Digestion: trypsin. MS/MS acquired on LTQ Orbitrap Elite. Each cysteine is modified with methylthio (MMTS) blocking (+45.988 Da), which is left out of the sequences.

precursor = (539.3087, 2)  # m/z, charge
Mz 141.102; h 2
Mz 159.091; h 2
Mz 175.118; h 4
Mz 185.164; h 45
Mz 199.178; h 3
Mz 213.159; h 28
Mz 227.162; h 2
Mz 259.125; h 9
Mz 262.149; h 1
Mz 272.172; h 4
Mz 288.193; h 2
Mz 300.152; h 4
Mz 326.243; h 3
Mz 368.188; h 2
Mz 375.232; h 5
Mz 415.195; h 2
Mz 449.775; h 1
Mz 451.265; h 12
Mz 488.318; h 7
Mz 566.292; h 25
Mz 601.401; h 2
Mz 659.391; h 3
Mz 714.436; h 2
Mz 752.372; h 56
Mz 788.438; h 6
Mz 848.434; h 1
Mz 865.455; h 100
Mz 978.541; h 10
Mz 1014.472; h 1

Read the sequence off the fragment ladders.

The neutral mass calculated from the precursor m/z 539.3087 and charge 2+ is 1076.603 Da.

From the C-terminus, the y series, with water plus one proton (19.018) as its origin:
y1 175.118: +156.100 = R
y3 451.265: +276.147 = a gap that may be L/I + Y (this step gives no order)
y4 566.292: +115.027 = D
y5 752.372: +186.080 = W
y6 865.455: +113.083 = L/I
y7 978.541: +113.086 = L/I
Whole peptide (MH+) minus the last y ion: 99.07 = V

Reading the b ions from the N-terminus, with a proton (1.007) as the start:
b2 213.159: +212.152 = a gap that may be L/I + V (this step gives no order)
b3 326.243: +113.084 = L/I

What the steps support is VLLWD<gap 276.147>R; they leave the rest open. L is written for L/I.

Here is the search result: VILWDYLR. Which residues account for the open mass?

Gap 276.147 -> YL (276.147)
The whole peptide comes to 1076.602 Da, against 1076.603 measured.

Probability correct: 99%
Peak assignments: 175.118 [y1], 451.265 [y3], 566.292 [y4], 752.372 [y5], 865.455 [y6], 978.541 [y7], 213.159 [b2], 326.243 [b3], 848.434 [y6-NH3], 185.164 [a2], 415.195 [int(LWD)], 159.091 [Imm-W]